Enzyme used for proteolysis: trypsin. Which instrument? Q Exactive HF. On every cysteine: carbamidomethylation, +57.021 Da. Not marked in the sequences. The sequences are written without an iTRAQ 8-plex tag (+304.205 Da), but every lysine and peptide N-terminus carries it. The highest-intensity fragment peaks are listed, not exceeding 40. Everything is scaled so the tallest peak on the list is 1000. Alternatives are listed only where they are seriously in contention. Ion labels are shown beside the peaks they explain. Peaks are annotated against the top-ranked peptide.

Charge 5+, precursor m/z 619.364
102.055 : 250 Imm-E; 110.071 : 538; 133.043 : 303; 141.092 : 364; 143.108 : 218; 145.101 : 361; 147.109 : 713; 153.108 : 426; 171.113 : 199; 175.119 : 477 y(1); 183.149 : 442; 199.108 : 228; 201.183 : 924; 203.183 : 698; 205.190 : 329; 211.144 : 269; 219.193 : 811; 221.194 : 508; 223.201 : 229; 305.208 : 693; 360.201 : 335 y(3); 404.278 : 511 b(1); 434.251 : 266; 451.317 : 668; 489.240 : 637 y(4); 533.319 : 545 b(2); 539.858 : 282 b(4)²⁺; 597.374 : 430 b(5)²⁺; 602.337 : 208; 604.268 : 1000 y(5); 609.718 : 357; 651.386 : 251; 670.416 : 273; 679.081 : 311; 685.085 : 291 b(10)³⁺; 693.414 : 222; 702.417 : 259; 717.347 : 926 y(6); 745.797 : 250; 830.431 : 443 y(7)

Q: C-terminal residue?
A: Arginine, written R.

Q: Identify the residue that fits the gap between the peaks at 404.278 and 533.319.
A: The residue mass of glutamate (E) is 129.043, which matches the gap of 129.041.

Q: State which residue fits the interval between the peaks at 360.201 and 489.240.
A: gap=129.039; residue=glutamate (E); residue mass=129.043

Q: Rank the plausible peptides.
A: VELKDQTKPTPLILDEQGR (0.99)

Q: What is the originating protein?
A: U4/U6 small nuclear ribonucleoprotein Prp3 (PRPF3, A0A8C2N6A3), residues 294 to 312.

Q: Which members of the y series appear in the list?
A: y1, y3, y4, y5, y6 and y7.